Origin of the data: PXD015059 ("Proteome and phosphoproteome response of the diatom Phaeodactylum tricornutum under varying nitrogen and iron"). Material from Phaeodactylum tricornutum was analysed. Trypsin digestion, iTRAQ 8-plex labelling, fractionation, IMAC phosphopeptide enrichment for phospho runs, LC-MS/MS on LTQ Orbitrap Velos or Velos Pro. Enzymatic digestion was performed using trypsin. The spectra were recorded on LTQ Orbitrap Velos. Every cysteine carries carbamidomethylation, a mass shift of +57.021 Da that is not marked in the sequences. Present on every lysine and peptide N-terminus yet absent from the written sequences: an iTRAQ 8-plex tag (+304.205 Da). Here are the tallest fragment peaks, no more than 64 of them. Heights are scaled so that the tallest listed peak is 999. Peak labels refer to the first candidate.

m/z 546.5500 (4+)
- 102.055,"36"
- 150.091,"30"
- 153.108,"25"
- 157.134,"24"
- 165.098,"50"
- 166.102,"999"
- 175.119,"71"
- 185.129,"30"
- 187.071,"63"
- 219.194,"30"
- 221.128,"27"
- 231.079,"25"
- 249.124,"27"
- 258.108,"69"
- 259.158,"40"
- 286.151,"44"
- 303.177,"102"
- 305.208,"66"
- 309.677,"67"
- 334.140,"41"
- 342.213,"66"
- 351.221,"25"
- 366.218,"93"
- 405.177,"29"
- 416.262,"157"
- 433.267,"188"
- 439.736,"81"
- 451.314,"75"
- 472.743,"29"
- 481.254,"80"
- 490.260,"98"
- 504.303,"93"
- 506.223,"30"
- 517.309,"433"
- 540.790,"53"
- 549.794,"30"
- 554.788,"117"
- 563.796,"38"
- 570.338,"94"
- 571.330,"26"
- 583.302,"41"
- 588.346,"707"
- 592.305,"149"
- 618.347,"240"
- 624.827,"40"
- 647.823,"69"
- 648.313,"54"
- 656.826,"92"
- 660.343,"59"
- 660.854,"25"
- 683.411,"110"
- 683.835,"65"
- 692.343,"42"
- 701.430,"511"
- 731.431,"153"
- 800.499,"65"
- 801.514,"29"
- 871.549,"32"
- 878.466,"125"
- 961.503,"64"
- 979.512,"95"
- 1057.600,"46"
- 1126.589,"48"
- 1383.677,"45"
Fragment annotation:
- y1 +R, 175.119
- y2 +Q, 303.177
- y3 +I, 416.262
- y4 +T, 517.309
- y4^2, 259.158
- y5 +A, 588.346
- y6 +L, 701.430
- y6^2, 351.221
- y7 +V, 800.499
- y8 +A, 871.549
- y10 +GE, 1057.600
- b1 +Q, 433.267
- b2 +A, 504.303
- b3 +N, 618.347
- b4 +L, 731.431
- b5 +M(ox), 878.466
- b6 +T, 979.512
- b7 +F, 1126.589
- b10 +GEA, 1383.677
- y2-NH3, 286.151
- y5-H2O, 570.338
- y6-H2O, 683.411
- y6-H2O^2, 342.213
- b6-H2O, 961.503
- internal LA-CO, 157.134
- internal LA, 185.129
- internal GE, 187.071
- internal TF-CO, 221.128
- internal TF, 249.124
- internal GEA, 258.108
- internal FGE, 334.140
- internal FGEA, 405.177
- imm E, 102.055
What it could be:
* QANLM(ox)TFGEAVLATIQR, 99%
PTMs: oxidation on M5 | Elemental formula: C88[13C]7H159N26[15N]O29S | Mass error: -0.6 ppm | Matched intensity: 59% | Cleavages seen: 15 of 16 | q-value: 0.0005 | Order not shown by the fragments: G8-E9